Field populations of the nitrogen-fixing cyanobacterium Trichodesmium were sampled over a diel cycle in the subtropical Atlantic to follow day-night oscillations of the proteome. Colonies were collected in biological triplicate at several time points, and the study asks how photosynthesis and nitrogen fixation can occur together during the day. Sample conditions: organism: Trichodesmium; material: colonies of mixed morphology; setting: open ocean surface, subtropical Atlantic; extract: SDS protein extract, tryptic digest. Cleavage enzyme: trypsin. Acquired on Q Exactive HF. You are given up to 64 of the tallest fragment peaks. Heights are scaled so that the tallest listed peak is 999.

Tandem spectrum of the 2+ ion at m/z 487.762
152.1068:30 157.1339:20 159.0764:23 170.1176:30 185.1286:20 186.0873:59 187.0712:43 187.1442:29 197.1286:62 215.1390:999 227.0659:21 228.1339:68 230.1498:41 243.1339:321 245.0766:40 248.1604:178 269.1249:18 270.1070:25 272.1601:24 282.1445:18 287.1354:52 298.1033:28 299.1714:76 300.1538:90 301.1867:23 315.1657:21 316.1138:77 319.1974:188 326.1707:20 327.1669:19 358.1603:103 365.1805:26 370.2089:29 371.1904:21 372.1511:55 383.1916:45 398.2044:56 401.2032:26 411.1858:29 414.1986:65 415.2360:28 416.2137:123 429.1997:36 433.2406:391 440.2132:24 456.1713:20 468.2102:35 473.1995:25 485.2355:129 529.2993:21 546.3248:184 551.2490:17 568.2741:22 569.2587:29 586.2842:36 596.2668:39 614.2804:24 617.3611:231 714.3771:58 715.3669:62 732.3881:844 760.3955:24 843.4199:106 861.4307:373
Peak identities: y2 +TK (248.1604); y3 +A (319.1974); y4 +N (433.2406); y5 +I (546.3248); y6 +A (617.3611); y7 +D (732.3881); y8 +E (861.4307); b2 +LE (243.1339); b3 +D (358.1603); b4 +A (429.1997); y2-18 (230.1498); y3-18 (301.1867); y4-17 (416.2137); y5-17 (529.2993); y7-18 (714.3771); y7-17 (715.3669); y8-18 (843.4199); b4-18 (411.1858); a2 (215.1390); a4 (401.2032); AI-28 internal (157.1339); DA-28 internal (159.0764); AI internal (185.1286); NA internal (186.0873); DA internal (187.0712); ED-18 internal (227.0659); IN internal (228.1339); ED internal (245.0766); NAT-18 internal (269.1249); NAT internal (287.1354); EDA-18 internal (298.1033); AIN internal (299.1714); DAI internal (300.1538); EDA internal (316.1138); AINA internal (370.2089); DAIN internal (414.1986)
Proposed peptides:
1. LEDAINATK (0.40)
2. IEDALNATK (0.40)
3. LEDALNATK (0.15)
Neutral mass: 973.509 Da